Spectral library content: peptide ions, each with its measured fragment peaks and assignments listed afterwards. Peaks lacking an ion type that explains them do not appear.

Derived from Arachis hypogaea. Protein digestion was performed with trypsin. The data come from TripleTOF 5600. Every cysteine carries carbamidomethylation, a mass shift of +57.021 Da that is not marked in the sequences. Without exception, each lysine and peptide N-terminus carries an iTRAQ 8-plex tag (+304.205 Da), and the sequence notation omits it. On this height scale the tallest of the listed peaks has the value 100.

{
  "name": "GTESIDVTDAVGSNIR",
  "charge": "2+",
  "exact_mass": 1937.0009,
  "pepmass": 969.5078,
  "mz": [175.120,305.211,362.234,546.298,645.365,716.405,792.429,907.462,932.482,960.490,1031.540,1222.595,1346.698],
  "intensity": [37.9,72.2,66.3,71.1,37.7,100.0,31.1,47.6,83.3,33.1,69.3,33.0,40.3],
  "assignment": ["y(1)","whole tag","b(1)","y(5)","y(6)","y(7)","b(5)","b(6)","y(9)","parent-H2O++","y(10)","b(9)","y(13)"]
}
Posterior probability: 99%